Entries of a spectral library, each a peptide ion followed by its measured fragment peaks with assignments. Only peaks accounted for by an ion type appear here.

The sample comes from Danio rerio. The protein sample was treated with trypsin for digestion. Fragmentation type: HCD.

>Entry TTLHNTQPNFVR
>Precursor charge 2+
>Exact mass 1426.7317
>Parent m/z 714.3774
       Product m/z  RelativeIntensity              label
           175.109                  8                 a2
           175.120                 20                 y1
           185.093                 10             b2-H2O
           203.103                 11                 b2
           223.156                  7     internal LH-CO
           251.151                 12        internal LH
           252.110                 16        internal HN
           274.188                  3                 y2
           298.177                  6             b3-H2O
           365.194                  3       internal LHN
           425.252                 13                 a4
           453.247                 14                 b4
           481.216                  3      internal HNTQ
           547.780                  6           y9-H2O++
           548.272                 12           y9-NH3++
           556.785                 52               y9++
           567.290                  8                 b5
           604.815                  4          y10-NH3++
           613.327                 10              y10++
           615.327                  7             y5-NH3
           632.353                 49                 y5
           663.851                  5              y11++
           668.339                  5                 b6
           705.371                  6    precursor-H2O++
           705.864                 10    precursor-NH3++
           743.388                  3             y6-NH3
           760.413                 18                 y6
           778.383                  3             b7-H2O
           796.396                  7                 b7
           843.448                  4             y7-H2O
           861.460                 50                 y7
           957.492                  5             y8-H2O
           958.478                 12             y8-NH3
           975.503                100                 y8
          1095.538                  6             y9-NH3
          1112.562                 35                 y9
          1225.645                  8                y10
ID confidence: 99%

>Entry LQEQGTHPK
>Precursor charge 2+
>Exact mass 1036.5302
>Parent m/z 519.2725
       Product m/z  RelativeIntensity              label
           110.072                 17         H immonium
           129.103                  7             y1-H2O
           147.113                  6                 y1
           214.156                  5                 a2
           225.124                 20             b2-NH3
           226.156                  8             y2-H2O
           242.151                 47                 b2
           244.166                 41                 y2
           258.109                  7        internal QE
           296.136                  7       internal GTH
           325.668                  4           y6-NH3++
           371.193                  8                 b3
           381.225                 11                 y3
           453.726                 23           y8-H2O++
           454.219                 20           y8-NH3++
           462.732                  4               y8++
           539.295                 23                 y5
           649.346                  6             y6-H2O
           650.328                 18             y6-NH3
           667.354                 20                 y6
           766.387                  4                 a7
           778.387                 26             y7-H2O
           794.385                  4                 b7
           796.397                100                 y7
           907.429                 26             y8-NH3
           924.454                 10                 y8
ID confidence: 99%

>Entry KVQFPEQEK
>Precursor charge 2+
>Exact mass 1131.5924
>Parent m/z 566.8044
       Product m/z  RelativeIntensity              label
           129.103                100             y1-H2O
           130.087                  9             y1-NH3
           147.113                 16                 y1
           210.161                  6             b2-H2O
           211.145                  5             b2-NH3
           228.135                  6        internal VQ
           228.172                  7                 b2
           258.145                  7             y2-H2O
           276.135                  7        internal QF
           276.156                  4                 y2
           315.659                  5               y5++
           338.220                  6             b3-H2O
           355.162                 14       internal PEQ
           356.230                  5                 b3
           386.204                  6             y3-H2O
           387.188                  7             y3-NH3
           404.215                  7                 y3
           444.219                  5           y7-H2O++
           484.205                 10      internal PEQE
           502.231                  5      internal QFPE
           503.298                  6                 b4
           558.292                  6    precursor-NH3++
           630.311                 61                 y5
           729.399                  6                 b6
           777.379                 34                 y6
           857.458                  5                 b7
           887.429                 11             y7-H2O
           888.414                 27             y7-NH3
           905.439                 19                 y7
          1004.508                 22                 y8
ID confidence: 99%